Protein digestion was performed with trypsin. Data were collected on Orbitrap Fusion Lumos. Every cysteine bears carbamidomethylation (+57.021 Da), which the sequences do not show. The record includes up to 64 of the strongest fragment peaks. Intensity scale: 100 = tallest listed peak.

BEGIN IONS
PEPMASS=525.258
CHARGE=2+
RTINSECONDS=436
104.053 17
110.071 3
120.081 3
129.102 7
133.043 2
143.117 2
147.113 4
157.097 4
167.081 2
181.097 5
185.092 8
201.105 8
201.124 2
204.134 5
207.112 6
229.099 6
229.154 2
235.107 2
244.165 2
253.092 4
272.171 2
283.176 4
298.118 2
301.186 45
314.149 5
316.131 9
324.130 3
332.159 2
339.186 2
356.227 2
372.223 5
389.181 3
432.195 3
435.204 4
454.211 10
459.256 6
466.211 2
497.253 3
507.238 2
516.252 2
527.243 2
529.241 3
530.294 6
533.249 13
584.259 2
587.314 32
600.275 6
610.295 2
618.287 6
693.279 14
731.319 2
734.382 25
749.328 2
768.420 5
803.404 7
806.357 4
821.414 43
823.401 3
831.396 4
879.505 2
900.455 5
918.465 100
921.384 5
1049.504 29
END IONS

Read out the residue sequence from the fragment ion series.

The precursor at m/z 525.258, charge 2+, has a neutral mass of 1048.501 Da.

y series read C-terminus first; origin at water plus a proton (19.018):
y1 147.113: +128.095 = K
y2 204.134: +57.021 = G
y3 301.186: +97.052 = P
y4 372.223: +71.037 = A
y5 459.256: +87.033 = S
y6 530.294: +71.038 = A
y7 587.314: +57.020 = G
y8 734.382: +147.068 = F
y9 821.414: +87.032 = S
y10 918.465: +97.051 = P
Taking the last y ion from MH+ leaves 131.04 = M

Take a proton (1.007) as the start and read the b series from the N-terminus:
b2 229.099: +228.092 = a mass that would fit D + L/I, or E + V, or M + P, or N + N
b3 316.131: +87.032 = S
b 749.328: +433.197 = a gap that this step does not resolve
Going from the last b ion to the whole peptide (MH+ minus water): 282.17 = a gap that this step does not resolve

Answer: the peptide is MPSFGASAPGK, with calculated mass 1048.501 Da.

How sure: 99%
Assigned peaks: 104.05 [imm M] | 120.08 [imm F] | 129.10 [y1-H2O] | 147.11 [y1] | 157.10 [int PS-CO] | 167.08 [int PS-H2O] | 185.09 [int PS] | 201.11 [a2] | 204.13 [y2] | 207.11 [int SF-CO] | 229.10 [b2] | 235.11 [int SF] | 283.18 [y3-H2O] | 298.12 [b3-H2O] | 301.19 [y3] | 314.15 [int PSF-H2O] | 316.13 [b3] | 332.16 [int PSF] | 372.22 [y4] | 389.18 [int PSFG] | 459.26 [y5] | 516.25 [p-H2O²⁺] | 530.29 [y6] | 587.31 [y7] | 731.32 [b8-H2O] | 734.38 [y8] | 749.33 [b8] | 803.40 [y9-H2O] | 821.41 [y9] | 900.46 [y10-H2O] | 918.47 [y10] | 1049.50 [p]